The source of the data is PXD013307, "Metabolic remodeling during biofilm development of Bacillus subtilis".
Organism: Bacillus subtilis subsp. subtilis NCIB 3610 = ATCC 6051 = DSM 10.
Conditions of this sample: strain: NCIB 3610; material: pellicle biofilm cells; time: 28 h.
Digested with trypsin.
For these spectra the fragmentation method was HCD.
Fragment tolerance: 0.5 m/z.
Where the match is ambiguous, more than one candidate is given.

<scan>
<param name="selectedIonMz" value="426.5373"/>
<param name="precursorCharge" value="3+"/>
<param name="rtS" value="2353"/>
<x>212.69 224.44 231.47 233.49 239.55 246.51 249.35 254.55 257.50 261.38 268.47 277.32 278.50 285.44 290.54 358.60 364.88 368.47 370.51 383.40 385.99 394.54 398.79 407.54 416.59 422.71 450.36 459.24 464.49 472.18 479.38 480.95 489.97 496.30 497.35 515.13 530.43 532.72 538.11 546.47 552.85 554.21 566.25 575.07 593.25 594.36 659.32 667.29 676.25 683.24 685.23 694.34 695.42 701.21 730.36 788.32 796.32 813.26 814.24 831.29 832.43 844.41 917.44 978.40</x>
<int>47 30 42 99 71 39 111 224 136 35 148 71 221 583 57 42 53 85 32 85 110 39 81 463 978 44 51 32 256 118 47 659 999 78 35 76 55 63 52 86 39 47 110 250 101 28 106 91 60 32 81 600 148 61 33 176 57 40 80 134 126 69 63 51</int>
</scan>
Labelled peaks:
  398.79 b7-18^2
  416.59 y6^2
  464.49 y3
  480.95 y7-18^2
  489.97 y7^2
  546.47 y8^2
  575.07 y9^2
  593.25 y4
  594.36 y4+i
  667.29 b6-18
  685.23 b6
  694.34 y5
  695.42 y5+i
  814.24 b7
  831.29 y6
  978.40 y7
Best match: EGIFHTEWMK
Estimated probability: 0.99
Modified residues: none; Mass error: -0.8 ppm; Protein: 6-phosphogluconate dehydrogenase, NADP(+)-dependent, decarboxylating (gndA, P80859); Position in protein: 460-469; Species: Bacillus subtilis; Order not shown by the fragments: W8-K10